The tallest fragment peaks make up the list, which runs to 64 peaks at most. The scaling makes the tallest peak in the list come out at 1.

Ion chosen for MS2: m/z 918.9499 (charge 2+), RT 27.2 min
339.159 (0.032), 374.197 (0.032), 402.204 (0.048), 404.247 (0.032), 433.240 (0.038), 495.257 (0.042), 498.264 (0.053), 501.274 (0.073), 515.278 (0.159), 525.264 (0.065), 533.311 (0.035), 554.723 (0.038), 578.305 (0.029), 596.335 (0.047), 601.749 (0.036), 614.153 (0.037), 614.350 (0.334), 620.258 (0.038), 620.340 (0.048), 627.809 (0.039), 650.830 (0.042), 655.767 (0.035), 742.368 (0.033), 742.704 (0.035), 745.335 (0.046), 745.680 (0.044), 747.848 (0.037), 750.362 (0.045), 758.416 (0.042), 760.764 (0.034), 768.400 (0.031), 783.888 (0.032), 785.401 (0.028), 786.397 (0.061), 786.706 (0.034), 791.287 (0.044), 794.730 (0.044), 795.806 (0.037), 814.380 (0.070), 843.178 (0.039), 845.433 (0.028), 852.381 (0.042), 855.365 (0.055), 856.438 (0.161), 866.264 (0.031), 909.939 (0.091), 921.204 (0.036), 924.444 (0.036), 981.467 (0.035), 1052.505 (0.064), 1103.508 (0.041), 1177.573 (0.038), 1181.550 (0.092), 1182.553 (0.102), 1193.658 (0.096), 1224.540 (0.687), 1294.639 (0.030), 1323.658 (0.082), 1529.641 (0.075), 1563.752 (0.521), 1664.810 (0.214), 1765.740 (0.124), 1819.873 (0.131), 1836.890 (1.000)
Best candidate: TATPATLEAGNDYVAQSK
Posterior probability: 0.90
Runners-up: none
Modifications: none
Chemical formula: C78H125N21O30
Explained intensity: 45%
Bond coverage: 8 of 17
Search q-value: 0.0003
Specificity: one end was not made by the enzyme
Identified fragments: 1836.890 is p, 1563.752 is y15, 1664.810 is y16, 856.438 is b9, 515.278 is y5-NH3, 1182.553 is y11+i, 1181.550 is y11, 909.939 is p-H2O^2, 525.264 is b6-H2O, 1052.505 is y10, 433.240 is y4, 924.444 is y8, 981.467 is y9, 1294.639 is y12, 785.401 is b8

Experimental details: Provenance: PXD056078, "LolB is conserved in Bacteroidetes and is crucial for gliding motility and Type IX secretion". Source organism: Flavobacterium johnsoniae. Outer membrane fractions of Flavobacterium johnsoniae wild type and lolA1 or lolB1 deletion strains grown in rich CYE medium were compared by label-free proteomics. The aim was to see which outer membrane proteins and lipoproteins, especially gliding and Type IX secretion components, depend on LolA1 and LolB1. Protein cleavage by trypsin. The measurements were made on timsTOF Pro.